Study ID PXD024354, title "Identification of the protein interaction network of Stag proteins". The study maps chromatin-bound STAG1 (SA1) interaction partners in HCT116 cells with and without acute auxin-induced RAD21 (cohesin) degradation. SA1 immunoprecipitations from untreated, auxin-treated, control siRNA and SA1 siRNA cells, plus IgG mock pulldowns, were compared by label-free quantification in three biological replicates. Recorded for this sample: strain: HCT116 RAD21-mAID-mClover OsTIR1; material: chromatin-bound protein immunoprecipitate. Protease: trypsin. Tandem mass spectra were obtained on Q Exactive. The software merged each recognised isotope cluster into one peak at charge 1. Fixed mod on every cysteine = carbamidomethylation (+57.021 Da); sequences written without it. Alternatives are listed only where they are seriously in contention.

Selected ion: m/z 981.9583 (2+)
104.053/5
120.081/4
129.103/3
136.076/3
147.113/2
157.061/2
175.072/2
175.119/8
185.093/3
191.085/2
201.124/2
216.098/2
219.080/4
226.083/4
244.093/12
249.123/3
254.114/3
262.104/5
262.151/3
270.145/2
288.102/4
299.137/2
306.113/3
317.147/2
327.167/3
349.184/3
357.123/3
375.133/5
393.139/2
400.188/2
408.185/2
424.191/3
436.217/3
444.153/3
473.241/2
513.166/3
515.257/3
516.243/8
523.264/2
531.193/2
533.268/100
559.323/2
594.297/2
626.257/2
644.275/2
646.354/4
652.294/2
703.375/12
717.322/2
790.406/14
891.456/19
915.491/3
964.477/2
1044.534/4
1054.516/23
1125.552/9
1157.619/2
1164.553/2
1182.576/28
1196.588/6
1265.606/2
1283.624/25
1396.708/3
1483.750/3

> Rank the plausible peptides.
SSSMSSLTGAYTSGIPSSSR, very high

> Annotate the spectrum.
533.268 = y5; 1182.576 = y12; 1283.624 = y13; 1054.516 = y10; 891.456 = y9; 790.406 = y8; 244.093 = b3-H2O; 703.375 = y7; 1125.552 = y11; 175.119 = y1; 516.243 = y5-NH3; 262.104 = b3; 375.133 = b4-H2O; 104.053 = M immonium; 288.102 = int(SSM-H2O); 219.080 = int(SM); 646.354 = y6; 515.257 = y5-H2O; 185.093 = int(PS); 136.076 = Y immonium; 349.184 = y3; 262.151 = y2; 436.217 = y4; 1396.708 = y14; 1483.750 = y15; 306.113 = int(SSM); 201.124 = int(SL); 157.061 = b2-H2O; 175.072 = b2; 191.085 = int(SM-CO); 1265.606 = y13-H2O

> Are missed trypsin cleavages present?
Missed cleavages: none.

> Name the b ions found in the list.
b2 and b3.

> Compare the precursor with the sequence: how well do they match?
m/z (calc) = 981.9573; error = +1.0 ppm.

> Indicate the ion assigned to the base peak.
Ion y5 is the peak at m/z 533.268: the last 5 residues (PSSSR), charge 1+.